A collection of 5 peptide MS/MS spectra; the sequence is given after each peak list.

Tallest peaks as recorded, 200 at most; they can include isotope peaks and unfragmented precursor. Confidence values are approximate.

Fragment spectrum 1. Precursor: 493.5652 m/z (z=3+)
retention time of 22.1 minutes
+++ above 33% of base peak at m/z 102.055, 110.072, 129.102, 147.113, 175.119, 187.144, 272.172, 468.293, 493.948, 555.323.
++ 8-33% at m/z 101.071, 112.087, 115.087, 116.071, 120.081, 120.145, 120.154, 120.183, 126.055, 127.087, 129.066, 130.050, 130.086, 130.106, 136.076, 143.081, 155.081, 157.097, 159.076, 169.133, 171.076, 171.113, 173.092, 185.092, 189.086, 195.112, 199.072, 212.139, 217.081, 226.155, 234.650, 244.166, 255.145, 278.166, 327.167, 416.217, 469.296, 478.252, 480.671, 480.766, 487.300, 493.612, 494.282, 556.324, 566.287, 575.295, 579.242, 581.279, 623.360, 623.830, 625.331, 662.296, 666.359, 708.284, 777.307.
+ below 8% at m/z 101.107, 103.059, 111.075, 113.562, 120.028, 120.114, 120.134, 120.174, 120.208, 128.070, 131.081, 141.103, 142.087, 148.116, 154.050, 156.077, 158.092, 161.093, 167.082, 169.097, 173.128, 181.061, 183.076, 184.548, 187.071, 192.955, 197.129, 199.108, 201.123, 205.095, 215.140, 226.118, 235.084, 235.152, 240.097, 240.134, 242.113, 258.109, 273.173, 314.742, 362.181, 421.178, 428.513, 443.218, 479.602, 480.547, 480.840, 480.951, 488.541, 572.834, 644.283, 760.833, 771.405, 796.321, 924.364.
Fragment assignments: 175.119 (y1 +R); 272.172 (y2 +P); 468.293 (y4 +PV); 234.650 (y4 2+); 555.323 (y5 +S); 278.166 (y5 2+); 771.405 (y7 +SE); 579.242 (b5); 708.284 (b6 +E); 924.364 (b8 +SE); 158.092 (y1-NH3); 255.145 (y2-NH3); 666.359 (y6-H2O); 212.139 (b2-CH4SO); 327.167 (b3-CH4SO); 777.307 (b7-H2O); 644.283 (b12-NH3 2+); 101.107 (a1); 102.055 (immonium E); 112.087 (immonium R-NH3); 103.059 (immonium E iso1); 235.152 (y4 2+ iso1); 273.173 (y2 iso1); 469.296 (y4 iso1); 556.324 (y5 iso1)
Candidate peptides: {"KM(ox)DTSESESPVPR": "near certain"}
Calculated monoisotopic mass: 1477.6719 Da
Bond coverage: 6 of 12

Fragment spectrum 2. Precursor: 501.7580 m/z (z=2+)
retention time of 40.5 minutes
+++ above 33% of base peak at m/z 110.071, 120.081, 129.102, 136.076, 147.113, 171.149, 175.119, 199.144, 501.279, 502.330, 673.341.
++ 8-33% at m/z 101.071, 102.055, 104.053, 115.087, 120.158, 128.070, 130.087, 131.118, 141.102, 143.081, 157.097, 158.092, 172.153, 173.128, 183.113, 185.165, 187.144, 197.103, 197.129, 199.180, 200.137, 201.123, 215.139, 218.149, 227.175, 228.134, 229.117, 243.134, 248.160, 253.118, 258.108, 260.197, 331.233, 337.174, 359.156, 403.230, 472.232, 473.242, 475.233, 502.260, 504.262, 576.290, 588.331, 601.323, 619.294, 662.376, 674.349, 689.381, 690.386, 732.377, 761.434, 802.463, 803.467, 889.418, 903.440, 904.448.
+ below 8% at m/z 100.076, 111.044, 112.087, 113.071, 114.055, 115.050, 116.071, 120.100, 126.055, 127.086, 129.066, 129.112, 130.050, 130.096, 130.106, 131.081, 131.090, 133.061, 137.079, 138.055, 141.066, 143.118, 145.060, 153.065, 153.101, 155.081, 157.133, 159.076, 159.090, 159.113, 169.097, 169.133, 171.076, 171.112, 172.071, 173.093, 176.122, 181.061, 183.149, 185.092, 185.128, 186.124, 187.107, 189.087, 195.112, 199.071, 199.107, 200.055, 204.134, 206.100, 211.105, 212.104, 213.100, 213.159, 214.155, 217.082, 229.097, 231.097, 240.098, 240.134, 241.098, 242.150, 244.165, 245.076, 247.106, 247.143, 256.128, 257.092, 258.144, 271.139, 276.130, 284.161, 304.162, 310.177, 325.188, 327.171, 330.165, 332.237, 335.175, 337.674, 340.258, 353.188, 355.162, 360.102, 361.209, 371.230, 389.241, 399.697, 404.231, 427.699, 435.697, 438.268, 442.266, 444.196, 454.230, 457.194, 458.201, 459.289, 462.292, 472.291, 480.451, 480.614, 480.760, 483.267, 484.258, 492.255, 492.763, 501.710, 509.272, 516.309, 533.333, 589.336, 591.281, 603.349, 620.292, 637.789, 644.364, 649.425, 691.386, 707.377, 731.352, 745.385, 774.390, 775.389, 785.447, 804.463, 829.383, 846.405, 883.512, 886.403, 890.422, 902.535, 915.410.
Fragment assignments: 147.113 (y1 +K); 260.197 (y2 +L); 389.241 (y3 +E); 504.262 (y4 +D); 619.294 (y5 +D); 732.377 (y6 +L); 903.440 (y8 +GN); 157.097 (b2 +VG); 271.139 (b3 +N); 130.087 (y1-NH3); 371.230 (y3-H2O); 129.102 (a2); 102.055 (immonium E); 620.292 (y5 iso1); 904.448 (y8 iso1)
Candidate peptides: {"VGNLDDELK": "near certain"}
Calculated monoisotopic mass: 1001.5029 Da
Bond coverage: 8 of 8

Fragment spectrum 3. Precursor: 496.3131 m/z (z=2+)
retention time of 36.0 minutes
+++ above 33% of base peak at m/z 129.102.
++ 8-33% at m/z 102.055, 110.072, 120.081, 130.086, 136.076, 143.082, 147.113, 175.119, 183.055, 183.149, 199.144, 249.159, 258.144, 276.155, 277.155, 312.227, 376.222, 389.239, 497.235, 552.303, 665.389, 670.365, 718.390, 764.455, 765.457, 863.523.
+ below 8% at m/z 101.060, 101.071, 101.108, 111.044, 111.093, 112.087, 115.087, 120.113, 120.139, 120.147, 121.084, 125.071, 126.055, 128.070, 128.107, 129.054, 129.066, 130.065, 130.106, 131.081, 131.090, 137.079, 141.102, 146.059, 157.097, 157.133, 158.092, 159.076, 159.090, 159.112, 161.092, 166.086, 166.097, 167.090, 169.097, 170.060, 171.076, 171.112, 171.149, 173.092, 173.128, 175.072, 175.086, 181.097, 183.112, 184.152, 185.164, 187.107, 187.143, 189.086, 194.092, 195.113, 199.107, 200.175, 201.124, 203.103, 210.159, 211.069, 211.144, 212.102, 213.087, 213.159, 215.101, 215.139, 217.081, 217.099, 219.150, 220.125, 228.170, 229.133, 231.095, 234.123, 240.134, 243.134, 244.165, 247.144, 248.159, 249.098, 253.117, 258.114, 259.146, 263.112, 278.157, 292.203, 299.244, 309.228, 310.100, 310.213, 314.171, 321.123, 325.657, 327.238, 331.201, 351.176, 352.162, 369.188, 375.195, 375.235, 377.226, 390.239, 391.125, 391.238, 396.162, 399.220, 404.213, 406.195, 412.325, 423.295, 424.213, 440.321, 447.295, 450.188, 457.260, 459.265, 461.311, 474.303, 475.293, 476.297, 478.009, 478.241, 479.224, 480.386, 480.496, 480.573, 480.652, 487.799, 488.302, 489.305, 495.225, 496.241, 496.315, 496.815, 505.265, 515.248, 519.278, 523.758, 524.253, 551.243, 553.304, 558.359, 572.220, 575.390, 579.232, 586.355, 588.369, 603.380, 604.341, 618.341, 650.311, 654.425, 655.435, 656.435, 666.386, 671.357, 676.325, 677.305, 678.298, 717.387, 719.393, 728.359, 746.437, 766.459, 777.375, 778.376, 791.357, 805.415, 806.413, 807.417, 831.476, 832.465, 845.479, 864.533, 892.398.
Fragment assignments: 147.113 (y1 +K); 276.155 (y2 +E); 389.239 (y3 +I); 552.303 (y4 +Y); 665.389 (y5 +L); 764.455 (y6 +V); 863.523 (y7 +V); 228.170 (b2 +KV); 327.238 (b3 +V); 440.321 (b4 +L); 603.380 (b5 +Y); 129.102 (y1-H2O); 130.086 (y1-NH3); 258.144 (y2-H2O); 746.437 (y6-H2O); 210.159 (b2-H2O); 211.144 (b2-NH3); 309.228 (b3-H2O); 310.213 (b3-NH3); 423.295 (b4-NH3); 586.355 (b5-NH3); 101.108 (a1); 200.175 (a2); 299.244 (a3); 412.325 (a4); 575.390 (a5); 487.799 (precursor-NH3 2+); 496.315 (precursor 2+); 312.227 (internal VVL); 376.222 (internal VLY); 390.239 (internal LYI); 406.195 (internal YIE); 475.293 (internal VVLY); 489.305 (internal VLYI); 519.278 (internal LYIE); 102.055 (immonium E); 136.076 (immonium Y); 130.106 (y1-H2O iso1); 131.090 (y1-NH3 iso1); 137.079 (immonium Y iso1); 259.146 (y2-H2O iso1); 377.226 (internal VLY iso1); 476.297 (internal VVLY iso1); 488.302 (precursor-NH3 2+ iso1); 496.815 (precursor 2+ iso1); 553.304 (y4 iso1); 765.457 (y6 iso1); 766.459 (y6 iso2); 864.533 (y7 iso1)
Candidate peptides: {"KVVLYIEK": "near certain"}
Calculated monoisotopic mass: 990.6114 Da
Bond coverage: 7 of 7
Species: Drosophila melanogaster

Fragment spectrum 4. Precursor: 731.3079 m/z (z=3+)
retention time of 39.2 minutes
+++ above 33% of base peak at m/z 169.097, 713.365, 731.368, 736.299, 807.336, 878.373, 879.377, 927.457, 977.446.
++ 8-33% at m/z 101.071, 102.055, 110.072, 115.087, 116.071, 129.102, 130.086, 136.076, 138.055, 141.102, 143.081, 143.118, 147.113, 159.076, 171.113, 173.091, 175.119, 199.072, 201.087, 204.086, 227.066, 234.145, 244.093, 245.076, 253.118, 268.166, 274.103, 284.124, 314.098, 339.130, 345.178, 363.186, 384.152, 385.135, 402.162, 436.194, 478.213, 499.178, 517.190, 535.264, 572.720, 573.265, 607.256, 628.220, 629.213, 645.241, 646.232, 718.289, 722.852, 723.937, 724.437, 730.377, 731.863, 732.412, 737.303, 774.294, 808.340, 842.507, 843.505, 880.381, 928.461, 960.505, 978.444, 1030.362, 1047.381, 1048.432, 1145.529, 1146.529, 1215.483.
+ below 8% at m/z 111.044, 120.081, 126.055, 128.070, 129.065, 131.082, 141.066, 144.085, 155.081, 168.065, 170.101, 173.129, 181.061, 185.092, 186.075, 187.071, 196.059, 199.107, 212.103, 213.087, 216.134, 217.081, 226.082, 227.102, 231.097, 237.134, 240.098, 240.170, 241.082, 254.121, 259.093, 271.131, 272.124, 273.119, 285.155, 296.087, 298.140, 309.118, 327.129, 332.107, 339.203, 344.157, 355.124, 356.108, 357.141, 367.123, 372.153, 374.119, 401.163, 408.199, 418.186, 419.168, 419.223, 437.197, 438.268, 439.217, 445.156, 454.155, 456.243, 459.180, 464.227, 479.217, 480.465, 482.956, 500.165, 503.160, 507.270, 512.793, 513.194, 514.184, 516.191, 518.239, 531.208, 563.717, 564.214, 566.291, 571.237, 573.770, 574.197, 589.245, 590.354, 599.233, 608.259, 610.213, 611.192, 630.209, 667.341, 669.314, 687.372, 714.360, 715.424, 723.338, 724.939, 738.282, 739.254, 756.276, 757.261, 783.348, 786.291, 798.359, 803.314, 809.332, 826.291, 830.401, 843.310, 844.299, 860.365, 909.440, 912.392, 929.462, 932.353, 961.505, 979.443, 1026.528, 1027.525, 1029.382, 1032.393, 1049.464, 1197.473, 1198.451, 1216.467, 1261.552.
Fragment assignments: 147.113 (y1 +K); 234.145 (y2 +S); 363.186 (y3 +E); 478.213 (y4 +D); 607.256 (y5 +E); 736.299 (y6 +E); 807.336 (y7 +A); 878.373 (y8 +A); 977.446 (y9 +V); 1145.529 (y11 +PA); 573.265 (y11 2+); 245.076 (b2 +ED); 332.107 (b3 +S); 517.190 (b5 +AN); 646.232 (b6 +E); 774.294 (b7 +Q); 932.353 (b9 +SA); 1047.381 (b10 +D); 1215.483 (b12 +PA); 129.102 (y1-H2O); 130.086 (y1-NH3); 216.134 (y2-H2O); 345.178 (y3-H2O); 173.091 (y3-H2O 2+); 231.097 (y4-NH3 2+); 589.245 (y5-H2O); 718.289 (y6-H2O); 860.365 (y8-H2O); 227.066 (b2-H2O); 314.098 (b3-H2O); 385.135 (b4-H2O); 499.178 (b5-H2O); 500.165 (b5-NH3); 628.220 (b6-H2O); 629.213 (b6-NH3); 756.276 (b7-H2O); 757.261 (b7-NH3); 843.310 (b8-H2O); 844.299 (b8-NH3); 1029.382 (b10-H2O); 1030.362 (b10-NH3); 1197.473 (b12-H2O); 1198.451 (b12-NH3); 102.055 (a1); 217.081 (a2); 115.087 (internal AA-CO); 131.082 (internal SA-CO); 141.066 (internal SA-H2O); 141.102 (internal PA-CO); 143.081 (internal AA); 143.118 (internal AV-CO); 159.076 (internal SA); 169.097 (internal PA); 171.113 (internal AV); 185.092 (internal DP-CO); 187.071 (internal AD); 201.087 (internal AE); 213.087 (internal DP); 226.082 (internal NE-H2O); 241.082 (internal EE-H2O); 244.093 (internal NE); 259.093 (internal EE); 268.166 (internal PAV); 272.124 (internal AAE); 273.119 (internal SAN); 274.103 (internal DSA); 284.124 (internal ADP); 339.203 (internal PAVA); 356.108 (internal EED-H2O); 372.153 (internal NEQ); 374.119 (internal EED); 401.163 (internal AAEE); 402.162 (internal SANE); 445.156 (internal AEED); 459.180 (internal NEQS); 503.160 (internal EEDE); 101.071 (immonium Q); 144.085 (internal AA iso1); 170.101 (internal PA iso1); 479.217 (y4 iso1); 573.770 (y11 2+ iso1); 608.259 (y5 iso1); 737.303 (y6 iso1); 808.340 (y7 iso1); 879.377 (y8 iso1); 880.381 (y8 iso2); 978.444 (y9 iso1); 979.443 (y9 iso2); 1146.529 (y11 iso1)
Candidate peptides: {"EDSANEQSADPAVAAEEDESK": "near certain"}
Calculated monoisotopic mass: 2190.9037 Da
Bond coverage: 16 of 20

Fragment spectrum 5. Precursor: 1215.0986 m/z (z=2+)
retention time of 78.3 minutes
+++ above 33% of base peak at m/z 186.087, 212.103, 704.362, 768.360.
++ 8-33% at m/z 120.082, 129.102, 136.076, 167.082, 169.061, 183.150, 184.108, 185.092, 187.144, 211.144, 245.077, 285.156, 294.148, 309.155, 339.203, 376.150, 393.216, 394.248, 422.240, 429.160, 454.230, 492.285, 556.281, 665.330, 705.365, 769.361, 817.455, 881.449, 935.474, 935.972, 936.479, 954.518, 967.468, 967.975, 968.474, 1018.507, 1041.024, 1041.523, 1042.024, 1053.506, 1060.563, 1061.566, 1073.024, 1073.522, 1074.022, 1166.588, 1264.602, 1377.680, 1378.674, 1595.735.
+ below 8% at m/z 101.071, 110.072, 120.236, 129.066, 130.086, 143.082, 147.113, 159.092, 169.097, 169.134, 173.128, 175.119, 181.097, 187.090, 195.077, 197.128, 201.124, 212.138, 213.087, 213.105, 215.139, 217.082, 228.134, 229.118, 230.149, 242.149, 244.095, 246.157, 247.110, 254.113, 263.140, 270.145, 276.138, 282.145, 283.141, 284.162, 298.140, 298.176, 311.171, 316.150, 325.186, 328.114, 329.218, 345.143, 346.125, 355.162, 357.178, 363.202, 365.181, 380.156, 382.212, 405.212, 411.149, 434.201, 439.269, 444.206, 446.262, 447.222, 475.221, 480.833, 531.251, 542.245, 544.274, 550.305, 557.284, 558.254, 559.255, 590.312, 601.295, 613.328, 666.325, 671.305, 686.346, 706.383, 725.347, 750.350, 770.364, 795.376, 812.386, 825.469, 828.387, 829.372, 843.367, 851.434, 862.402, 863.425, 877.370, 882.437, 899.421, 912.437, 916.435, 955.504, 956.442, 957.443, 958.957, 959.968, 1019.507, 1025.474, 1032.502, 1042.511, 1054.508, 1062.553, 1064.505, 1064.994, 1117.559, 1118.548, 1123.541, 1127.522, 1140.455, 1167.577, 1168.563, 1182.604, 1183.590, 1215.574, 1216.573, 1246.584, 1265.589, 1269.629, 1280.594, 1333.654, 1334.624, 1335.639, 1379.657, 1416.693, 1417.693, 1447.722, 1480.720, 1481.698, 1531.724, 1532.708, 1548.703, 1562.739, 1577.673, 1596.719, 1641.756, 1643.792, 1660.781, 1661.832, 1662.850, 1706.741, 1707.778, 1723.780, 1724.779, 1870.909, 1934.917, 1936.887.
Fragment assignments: 147.113 (y1 +K); 294.148 (y2 +M(ox)); 393.216 (y3 +V); 556.281 (y4 +Y); 671.305 (y5 +D); 768.360 (y6 +P); 881.449 (y7 +L); 1018.507 (y8 +H); 1117.559 (y9 +V); 1333.654 (y11 +SE); 1480.720 (y12 +F); 1595.735 (y13 +D); 1723.780 (y14 +Q); 862.402 (y14 2+); 967.468 (y16 2+ +PI); 1073.024 (y18 2+ +PN); 186.087 (b2 +GQ); 285.156 (b3 +V); 382.212 (b4 +P); 706.383 (b7 +NPI); 1183.590 (b11); 1661.832 (b15); 129.102 (y1-H2O); 130.086 (y1-NH3); 230.149 (y2-CH4SO); 276.138 (y2-H2O); 329.218 (y3-CH4SO); 492.285 (y4-CH4SO); 704.362 (y6-CH4SO); 750.350 (y6-H2O); 863.425 (y7-H2O); 1706.741 (y14-NH3); 935.474 (y16-CH4SO 2+); 958.957 (y16-NH3 2+); 1041.024 (y18-CH4SO 2+); 1064.505 (y18-NH3 2+); 169.061 (b2-NH3); 365.181 (b4-NH3); 1531.724 (b14-NH3); 1643.792 (b15-H2O); 298.140 (internal SEV-H2O); 309.155 (internal PNP); 311.171 (internal VPN); 316.150 (internal SEV); 325.186 (internal QVP); 339.203 (internal PIQ); 357.178 (internal IQD); 376.150 (internal PDY); 422.240 (internal PNPI); 454.230 (internal PIQD); 475.221 (internal PDYV); 601.295 (internal PIQDF); 101.071 (immonium Q); 110.072 (immonium H); 120.082 (immonium F); 136.076 (immonium Y); 187.090 (b2 iso1); 557.284 (y4 iso1); 705.365 (y6-CH4SO iso1); 769.361 (y6 iso1); 770.364 (y6 iso2); 935.972 (y16-CH4SO 2+ iso1); 936.479 (y16-CH4SO 2+ iso2); 967.975 (y16 2+ iso1); 968.474 (y16 2+ iso2); 1019.507 (y8 iso1); 1041.523 (y18-CH4SO 2+ iso1); 1042.024 (y18-CH4SO 2+ iso2); 1073.522 (y18 2+ iso1); 1074.022 (y18 2+ iso2); 1724.779 (y14 iso1)
Candidate peptides: {"GQVPNPIQDFSEVHLPDYVM(ox)K": "near certain"}
Calculated monoisotopic mass: 2428.1733 Da
Bond coverage: 18 of 20
Species: Drosophila melanogaster

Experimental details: The biological material was derived from Drosophila melanogaster. Protease used: trypsin. Recorded with HCD fragmentation (instrument: Q Exactive).